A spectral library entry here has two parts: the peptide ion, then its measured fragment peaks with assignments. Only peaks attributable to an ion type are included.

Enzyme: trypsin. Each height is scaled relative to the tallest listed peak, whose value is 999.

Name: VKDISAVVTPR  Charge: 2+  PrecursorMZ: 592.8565
343.201 [169] b3
571.364 [89] y5
596.345 [155] b6-18
642.384 [216] y6
713.423 [292] b7
729.432 [723] y7
842.510 [999] y8
939.527 [64] y9-18
957.545 [885] y9
1085.634 [30] y10
Reliability: 99%

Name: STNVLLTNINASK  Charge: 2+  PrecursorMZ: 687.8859
285.122 [76] b3-18
303.136 [235] b3
374.208 [50] y7^2
419.222 [138] y4
443.228 [54] int(TNIN)
497.270 [162] b5-18
515.284 [266] b5
532.303 [107] y5
646.349 [106] y6
679.374 [85] parent-17^2
730.365 [65] y7-17
747.403 [573] y7
860.487 [999] y8
956.543 [59] b9
973.573 [787] y9
1072.640 [163] y10
Reliability: 99%

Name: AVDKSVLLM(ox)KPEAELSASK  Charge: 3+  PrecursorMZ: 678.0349
300.186 [83] int(SVL)
330.127 [64] int(EAE)
530.279 [123] y10^2
572.337 [78] a6
583.320 [184] b6-17
600.330 [109] b6
621.331 [113] y17^3
654.357 [116] y18^3
687.367 [57] y7-18
705.370 [181] y7
713.429 [73] b7
716.878 [104] y13^2
764.393 [91] b14^2
766.427 [81] y14^2
801.437 [82] y15-17^2
808.490 [93] b8-18
816.403 [78] y8-18
820.938 [66] b15^2
826.501 [303] b8
864.471 [124] b16^2
873.978 [85] y16^2
931.473 [999] y9
973.526 [277] b9
1059.548 [112] y10
Reliability: 99%